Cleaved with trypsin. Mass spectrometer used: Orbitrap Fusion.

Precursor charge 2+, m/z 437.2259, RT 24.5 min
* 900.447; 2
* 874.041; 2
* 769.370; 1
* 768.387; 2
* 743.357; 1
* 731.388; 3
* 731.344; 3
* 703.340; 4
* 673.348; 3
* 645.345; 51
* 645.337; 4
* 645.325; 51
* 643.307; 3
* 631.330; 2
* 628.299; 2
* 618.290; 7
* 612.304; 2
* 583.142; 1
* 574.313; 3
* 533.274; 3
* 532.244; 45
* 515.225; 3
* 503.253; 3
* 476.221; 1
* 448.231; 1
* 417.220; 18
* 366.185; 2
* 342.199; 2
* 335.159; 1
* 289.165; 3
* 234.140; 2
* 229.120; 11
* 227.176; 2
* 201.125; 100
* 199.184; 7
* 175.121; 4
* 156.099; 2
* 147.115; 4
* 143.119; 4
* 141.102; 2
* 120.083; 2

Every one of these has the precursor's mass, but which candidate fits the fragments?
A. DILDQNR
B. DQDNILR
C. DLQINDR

A fits best. Matched b and y ions by option: 7 for A, 1 for B and 3 for C.

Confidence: 95%
Labelled peaks: 175.12 = y1 +R; 289.17 = y2 +N; 417.22 = y3 +Q; 532.24 = y4 +D; 645.34 = y5 +L; 229.12 = b2 +DI; 342.20 = b3 +L; 515.23 = y4-NH3; 628.30 = y5-NH3; 201.13 = a2; 199.18 = internal IL-CO; 227.18 = internal IL